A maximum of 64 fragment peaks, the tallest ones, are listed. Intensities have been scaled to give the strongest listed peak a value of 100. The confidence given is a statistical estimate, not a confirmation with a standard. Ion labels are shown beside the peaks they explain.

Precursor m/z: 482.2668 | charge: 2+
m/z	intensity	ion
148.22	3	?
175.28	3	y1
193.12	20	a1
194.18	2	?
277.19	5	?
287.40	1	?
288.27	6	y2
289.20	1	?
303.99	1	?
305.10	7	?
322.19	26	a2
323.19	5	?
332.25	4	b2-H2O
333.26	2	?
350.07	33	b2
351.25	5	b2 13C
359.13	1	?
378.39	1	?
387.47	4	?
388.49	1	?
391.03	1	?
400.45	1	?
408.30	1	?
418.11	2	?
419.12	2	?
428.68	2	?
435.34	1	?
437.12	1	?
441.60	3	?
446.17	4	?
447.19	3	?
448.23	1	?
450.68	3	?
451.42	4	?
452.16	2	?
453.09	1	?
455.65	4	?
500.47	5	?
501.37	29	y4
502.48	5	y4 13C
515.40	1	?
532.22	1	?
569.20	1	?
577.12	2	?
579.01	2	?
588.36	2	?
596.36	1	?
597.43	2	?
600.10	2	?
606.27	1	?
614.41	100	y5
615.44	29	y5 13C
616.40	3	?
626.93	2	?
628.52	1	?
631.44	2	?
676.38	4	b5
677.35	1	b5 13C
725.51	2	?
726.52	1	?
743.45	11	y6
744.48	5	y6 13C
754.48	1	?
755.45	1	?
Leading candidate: [+57.0215]-YEINVLR
Certainty: 75%
Precursor neutral mass: 962.519 Da

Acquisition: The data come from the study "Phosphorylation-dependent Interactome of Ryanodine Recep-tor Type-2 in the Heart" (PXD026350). This sample is of Mus musculus origin. The study maps proteins that bind the cardiac ryanodine receptor RyR2 in mouse ventricles and asks how phosphorylation at serine 2814 changes these interactions. Wild-type ventricular lysates were pulled down with anti-RyR2 antibody, IgG isotype control or beads only. Parallel anti-RyR2 pull-downs were done from wild-type, S2814A (non-phosphorylatable) and S2814D (phosphomimetic) knock-in mice. Recorded for this sample: material: heart ventricle lysate; treatment: no antibody (beads only). The peptides come from proteins digested with trypsin. Note that the data were acquired on LTQ Orbitrap Discovery with CID fragmentation. Fragment masses are of low resolution, good to about 0.5 m/z.